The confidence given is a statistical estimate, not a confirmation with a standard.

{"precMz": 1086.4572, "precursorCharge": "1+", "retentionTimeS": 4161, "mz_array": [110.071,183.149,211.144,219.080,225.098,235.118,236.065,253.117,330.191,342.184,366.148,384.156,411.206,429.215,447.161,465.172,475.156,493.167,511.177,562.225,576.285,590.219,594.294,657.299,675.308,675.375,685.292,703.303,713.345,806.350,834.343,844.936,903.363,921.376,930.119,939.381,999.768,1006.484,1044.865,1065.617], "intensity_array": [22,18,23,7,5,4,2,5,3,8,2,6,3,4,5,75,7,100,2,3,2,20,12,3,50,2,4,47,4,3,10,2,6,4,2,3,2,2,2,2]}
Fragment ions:
253.117,y2 +SF
384.156,y3 +M
594.294,y5 +PI
493.167,b4
590.219,b5 +P
703.303,b6 +I
834.343,b7 +M
921.376,b8 +S
366.148,y3-H2O
576.285,y5-H2O
713.345,y6-H2O
475.156,b4-H2O
685.292,b6-H2O
903.363,b8-H2O
465.172,a4
562.225,a5
675.308,a6
806.350,a7
183.149,PI-CO internal
211.144,PI internal
219.080,MS internal
235.118,HP internal
342.184,PIM internal
429.215,PIMS internal
110.071,imm(H)
Putative IDs: {"(-17.03)-QEDHPIMSF": "very strong"}
Modifications: cyclisation to pyroglutamate on the N-terminus
Chemical formula: C48H67N11O16S
Calculated monoisotopic mass: 1085.4488 Da
Mass error: +1.0 ppm
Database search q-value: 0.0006
Source protein: WD repeat-containing protein 26 (WDR26, Q9H7D7)
Protein positions: 524-532
Protein's organism: Homo sapiens
Observed mass: 1085.450 Da
Order not shown by the fragments: Q1-H4

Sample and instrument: The biological source of the sample is Homo sapiens. Cells lysed, HLA-I complexes immunoprecipitated with W6/32, peptides acid-eluted, RP-HPLC fractionated (odd/even pools without beta2-microglobulin), label-free LC-MS/MS on Orbitrap Fusion Lumos with de novo sequencing. Experimental condition: strain: C8166; material: T cell line cells; treatment: uninfected; extract: HLA class I-bound peptides (W6/32 immunoprecipitation). These peptides were analyzed without prior protease digestion. Instrument: Orbitrap Fusion Lumos.